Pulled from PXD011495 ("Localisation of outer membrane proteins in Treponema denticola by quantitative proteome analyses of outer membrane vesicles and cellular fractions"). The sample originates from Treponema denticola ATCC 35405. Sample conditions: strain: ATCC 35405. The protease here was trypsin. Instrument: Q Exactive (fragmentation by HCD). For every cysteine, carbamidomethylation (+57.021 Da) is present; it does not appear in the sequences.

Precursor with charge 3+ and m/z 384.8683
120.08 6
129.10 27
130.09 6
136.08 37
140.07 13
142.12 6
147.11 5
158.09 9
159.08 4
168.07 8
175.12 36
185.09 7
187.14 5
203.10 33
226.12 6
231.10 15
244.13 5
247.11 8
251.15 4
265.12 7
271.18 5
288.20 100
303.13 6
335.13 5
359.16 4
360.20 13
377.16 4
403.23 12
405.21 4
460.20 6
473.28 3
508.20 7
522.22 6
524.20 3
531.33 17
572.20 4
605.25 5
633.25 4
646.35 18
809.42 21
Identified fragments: 288.20 = y(2); 136.08 = imm(Y); 175.12 = y(1); 203.10 = int(TE-CO); 809.42 = y(6); 646.35 = y(5); 531.33 = y(4); 231.10 = int(TE); 403.23 = y(3); 158.09 = y(1)-NH3; 522.22 = int(YDKD); 244.13 = int(DK); 271.18 = y(2)-NH3; 187.14 = a(2); 405.21 = y(6) 2+; 359.16 = int(DKD)
First choice: ITEYDKDIR (99%)
Calculated mass: 1151.5823 Da; Cleavages seen: 6 of 8; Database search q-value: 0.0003; Protein match: Carboxylesterase family protein (TDE_0521, Q73QC2); Protein positions: 459-467; Organism: Treponema denticola